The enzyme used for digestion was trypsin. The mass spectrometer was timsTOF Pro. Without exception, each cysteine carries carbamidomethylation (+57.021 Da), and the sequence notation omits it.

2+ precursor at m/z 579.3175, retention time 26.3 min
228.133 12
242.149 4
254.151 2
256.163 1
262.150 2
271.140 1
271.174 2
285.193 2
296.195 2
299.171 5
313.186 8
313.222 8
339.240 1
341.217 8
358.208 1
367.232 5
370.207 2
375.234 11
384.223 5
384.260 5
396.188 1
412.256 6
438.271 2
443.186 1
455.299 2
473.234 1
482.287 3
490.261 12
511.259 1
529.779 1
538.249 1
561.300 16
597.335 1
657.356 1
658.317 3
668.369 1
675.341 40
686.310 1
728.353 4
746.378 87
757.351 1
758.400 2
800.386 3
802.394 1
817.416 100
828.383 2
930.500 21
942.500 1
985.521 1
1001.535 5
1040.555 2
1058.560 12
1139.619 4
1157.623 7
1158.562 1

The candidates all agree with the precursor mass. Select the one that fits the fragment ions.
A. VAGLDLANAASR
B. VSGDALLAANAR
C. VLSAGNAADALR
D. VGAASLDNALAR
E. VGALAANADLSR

E; VGALAANADLSR. b and y ion matches: 7 for A, 2 for B, 3 for C, 7 for D and 16 for E.

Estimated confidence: firm
Explained peaks: [(262.15, "y2"), (375.23, "y3"), (490.26, "y4"), (561.30, "y5"), (675.34, "y6"), (746.38, "y7"), (817.42, "y8"), (930.50, "y9"), (1001.54, "y10"), (1058.56, "y11"), (529.78, "y11^2+"), (228.13, "b3"), (341.22, "b4"), (412.26, "b5"), (597.34, "b7"), (668.37, "b8"), (358.21, "y3-NH3"), (473.23, "y4-NH3"), (658.32, "y6-NH3"), (800.39, "y8-NH3"), (1040.56, "y11-H2O"), (313.22, "a4"), (384.26, "a5"), (1157.62, "parent"), (242.15, "int(GAL)"), (256.16, "int(ALA)"), (313.19, "int(GALA)"), (370.21, "int(LAAN)")]